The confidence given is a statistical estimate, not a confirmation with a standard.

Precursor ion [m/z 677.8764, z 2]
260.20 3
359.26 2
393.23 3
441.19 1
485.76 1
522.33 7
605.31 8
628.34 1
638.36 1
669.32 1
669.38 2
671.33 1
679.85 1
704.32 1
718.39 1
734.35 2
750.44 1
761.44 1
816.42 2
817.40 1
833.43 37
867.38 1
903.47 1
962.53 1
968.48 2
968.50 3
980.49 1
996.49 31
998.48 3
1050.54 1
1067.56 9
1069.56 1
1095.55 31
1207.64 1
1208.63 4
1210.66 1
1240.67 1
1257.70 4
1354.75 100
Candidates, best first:
#1 VHRPDLDYVIK (secure)
Modifications: none
Matched intensity: 88%
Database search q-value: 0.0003
Protein match: Collagen alpha-5(VI) chain (Col6a5, A6H584)
Protein's organism: Mus musculus
Fragment annotation: 260.20 [y2+]; 359.26 [y3+]; 522.33 [y4+]; 750.44 [y6+]; 962.53 [y8+]; 628.34 [y10++]; 393.23 [b3+]; 605.31 [b5+]; 718.39 [b6+]; 833.43 [b7+]; 996.49 [b8+]; 1095.55 [b9+]; 1208.63 [b10+]; 968.48 [a8+]; 1067.56 [a9+]; 1354.75 [prec+]; 441.19 [internal-PDLD]

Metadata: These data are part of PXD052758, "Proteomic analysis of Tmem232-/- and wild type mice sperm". Source organism: Mus musculus. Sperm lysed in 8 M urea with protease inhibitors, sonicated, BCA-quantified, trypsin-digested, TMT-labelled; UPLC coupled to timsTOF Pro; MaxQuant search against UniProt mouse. Sample details: material: sperm from caudal epididymis; time: 8 weeks old; multiplexed genotypes: Tmem232 knockout and wild type. Digestion: trypsin. What were the spectra measured on? timsTOF Pro. Peaks come from MaxQuant's processed lists, in which most multiply charged fragments are given as 1+.